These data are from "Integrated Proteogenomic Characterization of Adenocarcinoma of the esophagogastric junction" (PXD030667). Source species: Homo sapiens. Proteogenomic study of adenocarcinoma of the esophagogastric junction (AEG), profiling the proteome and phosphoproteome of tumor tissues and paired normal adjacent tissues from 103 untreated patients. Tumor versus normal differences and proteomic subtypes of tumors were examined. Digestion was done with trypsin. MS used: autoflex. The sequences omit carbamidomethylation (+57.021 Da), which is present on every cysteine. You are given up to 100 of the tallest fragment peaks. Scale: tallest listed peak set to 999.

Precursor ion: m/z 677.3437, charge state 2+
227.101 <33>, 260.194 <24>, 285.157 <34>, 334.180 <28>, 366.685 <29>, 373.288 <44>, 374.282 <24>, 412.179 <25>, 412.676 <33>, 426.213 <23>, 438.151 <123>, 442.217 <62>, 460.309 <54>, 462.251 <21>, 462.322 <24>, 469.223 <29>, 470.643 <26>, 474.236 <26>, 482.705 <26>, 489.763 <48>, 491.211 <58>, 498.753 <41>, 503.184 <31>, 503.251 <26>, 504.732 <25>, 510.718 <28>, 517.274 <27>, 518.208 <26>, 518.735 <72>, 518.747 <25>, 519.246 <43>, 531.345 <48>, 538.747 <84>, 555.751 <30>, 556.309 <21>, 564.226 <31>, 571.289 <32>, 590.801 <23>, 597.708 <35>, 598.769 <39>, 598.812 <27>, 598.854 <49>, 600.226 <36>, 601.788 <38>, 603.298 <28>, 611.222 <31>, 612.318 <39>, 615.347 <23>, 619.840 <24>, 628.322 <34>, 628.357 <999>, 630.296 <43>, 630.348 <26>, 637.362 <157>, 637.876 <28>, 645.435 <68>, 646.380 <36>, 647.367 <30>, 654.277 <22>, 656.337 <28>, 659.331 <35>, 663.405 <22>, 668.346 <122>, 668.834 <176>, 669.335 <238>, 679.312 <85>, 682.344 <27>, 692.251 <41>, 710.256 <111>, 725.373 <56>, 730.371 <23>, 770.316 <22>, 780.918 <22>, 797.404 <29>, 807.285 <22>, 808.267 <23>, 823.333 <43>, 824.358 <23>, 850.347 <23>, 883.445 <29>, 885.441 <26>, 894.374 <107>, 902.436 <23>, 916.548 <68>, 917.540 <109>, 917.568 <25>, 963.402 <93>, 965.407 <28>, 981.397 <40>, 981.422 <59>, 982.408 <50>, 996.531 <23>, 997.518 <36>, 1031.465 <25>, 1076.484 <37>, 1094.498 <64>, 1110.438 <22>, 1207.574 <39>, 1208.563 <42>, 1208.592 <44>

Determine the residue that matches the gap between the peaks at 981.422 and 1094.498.
The gap comes to 113.076. The residue that fits is leucine or isoleucine (L/I), residue mass 113.084.

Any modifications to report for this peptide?
Yes. On the peptide: phosphorylation on S3.

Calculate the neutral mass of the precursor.
The expression (m/z − 1.00728) × 2 evaluates to 1352.673 Da.

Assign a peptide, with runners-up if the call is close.
RNS[+79.9663]GSQLASLLK
Assignment confidence: fairly high, 95%

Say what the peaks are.
y2 260.194
y3 373.288
b7^2 412.179
b3 438.151
b9-H3PO4^2 442.217
y4 460.309
b9-NH3^2 482.705
b9^2 491.211
y5 531.345
b10-H2O^2 538.747
precursor-H3PO4^2 628.357
precursor-H2O^2 668.346
precursor-NH3^2 668.834
precursor-NH3^2 13C 669.335
b6-H2O 692.251
b6 710.256
b7-H3PO4 725.373
b7 823.333
b9-H3PO4 883.445
b8 894.374
y9 916.548
b9-H2O 963.402
b9 981.422
b10-H3PO4 996.531
b10-H2O 1076.484
b10 1094.498
b11 1207.574